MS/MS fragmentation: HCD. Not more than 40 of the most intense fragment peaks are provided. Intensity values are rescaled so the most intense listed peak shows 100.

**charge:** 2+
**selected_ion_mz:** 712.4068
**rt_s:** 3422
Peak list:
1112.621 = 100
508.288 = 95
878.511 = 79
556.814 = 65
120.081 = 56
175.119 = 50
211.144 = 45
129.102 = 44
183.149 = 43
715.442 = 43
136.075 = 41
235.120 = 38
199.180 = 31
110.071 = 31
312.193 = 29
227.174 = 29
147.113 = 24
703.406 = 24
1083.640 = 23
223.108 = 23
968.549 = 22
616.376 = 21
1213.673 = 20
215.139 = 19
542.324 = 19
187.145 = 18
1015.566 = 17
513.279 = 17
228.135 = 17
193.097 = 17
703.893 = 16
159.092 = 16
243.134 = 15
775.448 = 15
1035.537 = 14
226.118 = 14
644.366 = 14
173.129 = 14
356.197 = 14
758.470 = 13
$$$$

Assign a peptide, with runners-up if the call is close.
PITPHYVTQVIR
Estimated probability: 0.99

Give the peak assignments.
110.071 imm. H, 136.075 imm. Y, 175.119 y1+, 183.149 a2+, 187.145 internal IT-CO, 211.144 b2+, 215.139 internal IT, 228.135 internal QV, 235.120 internal PH, 312.193 b3+, 508.288 y8++, 556.814 y9++, 616.376 y5+, 703.406 parent-H2O++, 703.893 parent-NH3++, 715.442 y6+, 878.511 y7+, 1015.566 y8+, 1112.621 y9+, 1213.673 y10+